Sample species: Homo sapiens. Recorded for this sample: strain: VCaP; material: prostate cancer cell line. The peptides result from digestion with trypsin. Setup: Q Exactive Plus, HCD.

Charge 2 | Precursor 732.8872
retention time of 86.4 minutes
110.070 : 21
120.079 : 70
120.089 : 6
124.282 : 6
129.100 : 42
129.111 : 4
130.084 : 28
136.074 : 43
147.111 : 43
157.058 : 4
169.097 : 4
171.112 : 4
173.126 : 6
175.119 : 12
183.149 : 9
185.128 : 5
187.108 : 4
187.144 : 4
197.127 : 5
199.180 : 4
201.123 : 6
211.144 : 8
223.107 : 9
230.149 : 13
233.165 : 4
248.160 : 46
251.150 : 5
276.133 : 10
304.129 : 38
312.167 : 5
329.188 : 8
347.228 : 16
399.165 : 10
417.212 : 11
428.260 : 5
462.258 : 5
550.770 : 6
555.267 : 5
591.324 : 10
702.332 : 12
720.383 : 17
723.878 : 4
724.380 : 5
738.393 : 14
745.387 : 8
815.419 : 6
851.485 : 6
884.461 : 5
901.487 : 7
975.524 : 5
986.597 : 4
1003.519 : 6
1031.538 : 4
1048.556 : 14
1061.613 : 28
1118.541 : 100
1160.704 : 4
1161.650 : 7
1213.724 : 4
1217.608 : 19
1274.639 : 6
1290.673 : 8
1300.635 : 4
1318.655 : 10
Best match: [+27.9949]-QFLFRPWDVTK
Confidence: 0.90
Chemical formula: C71H101N17O17; Intensity explained: 62%; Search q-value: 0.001; Order not fixed by the main ion series: P6-W7
Assigned peaks:
110.070 : 21 [?]
120.079 : 70 [immonium F]
120.089 : 6 [?]
124.282 : 6 [?]
129.100 : 42 [?]
129.111 : 4 [?]
130.084 : 28 [y1-NH3]
136.074 : 43 [?]
147.111 : 43 [y1]
157.058 : 4 [b1]
169.097 : 4 [?]
171.112 : 4 [?]
173.126 : 6 [?]
175.119 : 12 [?]
183.149 : 9 [?]
185.128 : 5 [?]
187.108 : 4 [?]
187.144 : 4 [?]
197.127 : 5 [?]
199.180 : 4 [?]
201.123 : 6 [int(VT)]
211.144 : 8 [?]
223.107 : 9 [?]
230.149 : 13 [y2-H2O]
233.165 : 4 [?]
248.160 : 46 [y2]
251.150 : 5 [?]
276.133 : 10 [a2]
304.129 : 38 [b2]
312.167 : 5 [?]
329.188 : 8 [?]
347.228 : 16 [y3]
399.165 : 10 [int(PWD)]
417.212 : 11 [b3]
428.260 : 5 [?]
462.258 : 5 [y4]
550.770 : 6 [b8-H2O++]
555.267 : 5 [int(RPWD)]
591.324 : 10 [?]
702.332 : 12 [?]
720.383 : 17 [b5]
723.878 : 4 [p-H2O++]
724.380 : 5 [p-H2O++ iso1]
738.393 : 14 [?]
745.387 : 8 [y6]
815.419 : 6 [?]
851.485 : 6 [?]
884.461 : 5 [y7-NH3]
901.487 : 7 [y7]
975.524 : 5 [a7]
986.597 : 4 [?]
1003.519 : 6 [b7]
1031.538 : 4 [y8-NH3]
1048.556 : 14 [y8]
1061.613 : 28 [?]
1118.541 : 100 [b8]
1160.704 : 4 [?]
1161.650 : 7 [y9]
1213.724 : 4 [?]
1217.608 : 19 [b9]
1274.639 : 6 [?]
1290.673 : 8 [?]
1300.635 : 4 [b10-H2O]
1318.655 : 10 [b10]